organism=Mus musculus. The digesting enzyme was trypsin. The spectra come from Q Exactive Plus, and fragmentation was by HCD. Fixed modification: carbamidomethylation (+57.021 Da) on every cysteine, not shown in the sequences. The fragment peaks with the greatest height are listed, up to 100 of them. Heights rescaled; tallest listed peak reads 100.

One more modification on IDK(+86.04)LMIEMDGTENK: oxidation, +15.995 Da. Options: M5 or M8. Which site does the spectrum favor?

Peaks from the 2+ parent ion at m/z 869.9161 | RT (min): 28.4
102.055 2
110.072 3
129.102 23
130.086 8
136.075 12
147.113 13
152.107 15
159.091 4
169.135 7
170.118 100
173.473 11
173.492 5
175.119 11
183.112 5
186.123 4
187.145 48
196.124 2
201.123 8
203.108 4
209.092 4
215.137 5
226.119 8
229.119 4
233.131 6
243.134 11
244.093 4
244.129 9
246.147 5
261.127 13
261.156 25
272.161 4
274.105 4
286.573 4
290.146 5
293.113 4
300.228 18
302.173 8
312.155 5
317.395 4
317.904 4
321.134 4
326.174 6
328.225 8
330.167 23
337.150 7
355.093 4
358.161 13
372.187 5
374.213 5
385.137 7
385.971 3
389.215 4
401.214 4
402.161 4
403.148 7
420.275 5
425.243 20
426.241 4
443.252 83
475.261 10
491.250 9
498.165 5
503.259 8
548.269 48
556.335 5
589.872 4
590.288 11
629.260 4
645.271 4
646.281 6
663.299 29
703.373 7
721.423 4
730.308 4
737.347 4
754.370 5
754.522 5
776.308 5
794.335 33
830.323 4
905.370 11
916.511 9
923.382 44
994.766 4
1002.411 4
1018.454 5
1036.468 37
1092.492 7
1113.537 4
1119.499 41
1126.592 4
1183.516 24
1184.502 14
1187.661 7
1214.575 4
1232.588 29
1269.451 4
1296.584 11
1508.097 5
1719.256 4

Supporting ion data: y7 at 794.335, y8 at 923.382 and y9 at 1036.468. Fit: M5, not M8. IDK(+86.04)LM(+15.99)IEMDGTENK, modified at M5.

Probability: 0.90
Annotation:
E immonium	102.055
y1-H2O	129.102
y1-NH3	130.086
y1	147.113
a2	201.123
b2	229.119
y2-NH3	244.129
y2	261.156
int DGT	274.105
y3-H2O	372.187
int LM(+15.99)I	374.213
int GTEN	402.161
int DGTE	403.148
b3-H2O	425.243
b3	443.252
int K(+86.04)LM(+15.99)	475.261
y4	491.250
y5	548.269
b4	556.335
int DK(+86.04)LM(+15.99)	590.288
y6	663.299
b5	703.373
y7	794.335
y8-H2O	905.370
y8	923.382
y9-H2O	1018.454
y9	1036.468
y10-CH4SO	1119.499
y10	1183.516
y11-CH4SO	1232.588
y11	1296.584